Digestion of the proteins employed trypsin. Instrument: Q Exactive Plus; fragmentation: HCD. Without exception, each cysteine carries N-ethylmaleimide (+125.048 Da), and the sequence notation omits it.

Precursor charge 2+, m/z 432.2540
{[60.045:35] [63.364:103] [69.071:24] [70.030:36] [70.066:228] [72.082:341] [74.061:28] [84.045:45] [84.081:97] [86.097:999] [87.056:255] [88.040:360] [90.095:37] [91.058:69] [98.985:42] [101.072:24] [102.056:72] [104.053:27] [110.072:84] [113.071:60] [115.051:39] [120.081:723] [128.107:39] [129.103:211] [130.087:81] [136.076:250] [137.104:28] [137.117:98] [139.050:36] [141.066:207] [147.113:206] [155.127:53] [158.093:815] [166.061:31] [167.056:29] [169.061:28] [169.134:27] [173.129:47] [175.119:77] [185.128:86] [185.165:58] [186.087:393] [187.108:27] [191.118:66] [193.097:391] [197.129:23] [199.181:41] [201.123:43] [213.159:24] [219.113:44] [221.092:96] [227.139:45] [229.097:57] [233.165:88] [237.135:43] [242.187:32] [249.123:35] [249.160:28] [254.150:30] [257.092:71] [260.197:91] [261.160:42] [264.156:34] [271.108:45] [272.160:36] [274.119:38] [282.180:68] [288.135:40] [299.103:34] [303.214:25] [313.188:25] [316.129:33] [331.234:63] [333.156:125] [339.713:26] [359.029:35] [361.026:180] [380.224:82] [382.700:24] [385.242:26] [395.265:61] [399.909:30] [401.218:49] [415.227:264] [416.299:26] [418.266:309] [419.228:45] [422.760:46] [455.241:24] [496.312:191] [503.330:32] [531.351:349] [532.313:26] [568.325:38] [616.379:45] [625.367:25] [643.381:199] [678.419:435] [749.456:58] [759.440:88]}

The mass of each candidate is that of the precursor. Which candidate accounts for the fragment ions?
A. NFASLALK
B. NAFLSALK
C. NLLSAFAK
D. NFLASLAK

Answer: B
b and y ions matched to peaks: 6 for A, 10 for B, 2 for C and 4 for D.

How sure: 99%
Annotation:
mz,ion
60.045,immonium S
84.081,immonium K-NH3
86.097,immonium L/I
87.056,a1
120.081,immonium F
129.103,y1-H2O
130.087,y1-NH3
147.113,y1
158.093,a2
169.061,b2-NH3
185.128,int. AL
186.087,b2
191.118,int. AF-CO
201.123,y4-NH3^2
219.113,int. AF
233.165,int. FL-CO
242.187,y2-H2O
254.150,int. LSA-H2O
260.197,y2
261.160,int. FL
272.160,int. LSA
316.129,b3-NH3
331.234,y3
333.156,b3
339.713,y6^2
385.242,int. LSAL
418.266,y4
419.228,int. AFLS
531.351,y5
678.419,y6
749.456,y7